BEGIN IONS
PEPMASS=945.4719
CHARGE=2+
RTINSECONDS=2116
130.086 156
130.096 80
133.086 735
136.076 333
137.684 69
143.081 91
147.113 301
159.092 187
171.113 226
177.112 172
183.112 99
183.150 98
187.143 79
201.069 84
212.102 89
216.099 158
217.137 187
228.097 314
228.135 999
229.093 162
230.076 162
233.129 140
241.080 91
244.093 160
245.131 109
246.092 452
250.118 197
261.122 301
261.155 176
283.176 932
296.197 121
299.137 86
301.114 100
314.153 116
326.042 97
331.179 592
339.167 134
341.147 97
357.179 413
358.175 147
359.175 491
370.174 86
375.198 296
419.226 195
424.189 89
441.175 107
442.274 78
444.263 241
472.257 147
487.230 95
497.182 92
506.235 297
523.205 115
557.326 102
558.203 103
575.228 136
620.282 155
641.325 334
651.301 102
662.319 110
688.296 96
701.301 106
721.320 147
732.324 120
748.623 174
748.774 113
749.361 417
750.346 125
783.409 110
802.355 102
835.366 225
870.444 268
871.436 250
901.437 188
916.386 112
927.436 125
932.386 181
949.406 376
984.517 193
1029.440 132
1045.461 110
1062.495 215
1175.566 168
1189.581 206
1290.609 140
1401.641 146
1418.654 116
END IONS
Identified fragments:
m/z 147.113: y1 +K
m/z 261.155: y2 +N
m/z 375.198: y3 +N
m/z 506.235: y4 +M
m/z 620.282: y5 +N
m/z 721.320: y6 +T
m/z 835.366: y7 +N
m/z 949.406: y8 +N
m/z 1062.495: y9 +I
m/z 1175.566: y10 +L
m/z 1290.609: y11 +D
m/z 1418.654: y12 +Q
m/z 171.113: b2 +LG
m/z 228.135: b3 +G
m/z 359.175: b4 +M
m/z 472.257: b5 +I
m/z 130.086: y1-NH3
m/z 358.175: y3-NH3
m/z 932.386: y8-NH3
m/z 1045.461: y9-NH3
m/z 1401.641: y12-NH3
m/z 331.179: a4
m/z 444.263: a5
m/z 246.092: int(GGM)
Rank 1: LGGMIQDLINNTNMNNK (confidence 0.90)
Mods: none
Theoretical neutral mass: 1888.9135 Da
Share of listed intensity explained: 38%
Source protein: Cullin-1, putative (PF3D7_0811000, Q8IAU5)
Location: 546-562
Taxon: Plasmodium falciparum
Neutral mass: 1888.929 Da

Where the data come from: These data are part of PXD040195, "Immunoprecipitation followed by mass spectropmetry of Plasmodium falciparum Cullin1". This sample is of Plasmodium falciparum 3D7 origin. Conditions of this sample: material: parasite lysate (asexual erythrocytic stages); genotype: PfCullin-1 GFP knock-in; treatment: GFP-Trap immunoprecipitation; time: asynchronous culture; medium: RPMI 1640-albumax with human erythrocytes; extract: GFP-Trap eluate, in-gel tryptic digest. The protease here was trypsin. Mass spectrometer: Q Exactive HF. Fragmentation method: HCD.